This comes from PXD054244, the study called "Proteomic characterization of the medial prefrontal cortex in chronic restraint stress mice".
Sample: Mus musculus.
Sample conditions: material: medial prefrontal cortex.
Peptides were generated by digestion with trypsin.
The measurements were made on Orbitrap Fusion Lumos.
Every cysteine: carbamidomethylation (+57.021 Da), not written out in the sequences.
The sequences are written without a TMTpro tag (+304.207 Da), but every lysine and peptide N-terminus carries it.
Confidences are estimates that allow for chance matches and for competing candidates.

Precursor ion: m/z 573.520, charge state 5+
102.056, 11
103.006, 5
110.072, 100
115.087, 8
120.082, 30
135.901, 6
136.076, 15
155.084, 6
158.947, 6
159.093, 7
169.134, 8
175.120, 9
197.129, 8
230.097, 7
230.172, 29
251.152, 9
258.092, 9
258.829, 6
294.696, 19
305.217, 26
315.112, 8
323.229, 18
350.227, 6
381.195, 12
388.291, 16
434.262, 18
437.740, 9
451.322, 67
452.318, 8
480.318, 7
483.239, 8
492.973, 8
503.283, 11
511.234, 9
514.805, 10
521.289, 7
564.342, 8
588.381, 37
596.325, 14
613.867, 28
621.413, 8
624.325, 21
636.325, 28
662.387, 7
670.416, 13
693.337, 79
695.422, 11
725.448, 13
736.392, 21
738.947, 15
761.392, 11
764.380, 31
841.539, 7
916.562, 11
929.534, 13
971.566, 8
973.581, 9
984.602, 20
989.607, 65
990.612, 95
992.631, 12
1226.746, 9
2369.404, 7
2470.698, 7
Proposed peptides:
1. ESDGAPCGPVLHIVVVGFHHK: 0.99
Molecular formula: C117[13C]14H205N31[15N]4O34S
Theoretical neutral mass: 2862.5460 Da
Bonds covered: 14 of 20
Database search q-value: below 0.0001
Observed mass: 2862.564 Da
Residues the ladder does not order: P6-L11, G17-F18
Assignments: {"E immonium": 102.056, "H immonium": 110.072, "F immonium": 120.082, "internal GP": 155.084, "internal PV-CO": 169.134, "internal PV": 197.129, "internal PC-CO": 230.097, "internal LH": 251.152, "internal PC": 258.092, "y2++": 294.696, "intact tag": 305.217, "internal PCG": 315.112, "b1": 434.262, "y1": 451.322, "y10+++": 492.973, "b2-H2O": 503.283, "internal PCGPV": 511.234, "y6++": 514.805, "b2": 521.289, "y7++": 564.342, "y2": 588.381, "y8++": 613.867, "internal PCGPVL": 624.325, "b3": 636.325, "y9++": 670.416, "b4": 693.337, "y3": 725.448, "y10++": 738.947, "b5": 764.380, "y5": 929.534, "y8": 1226.746}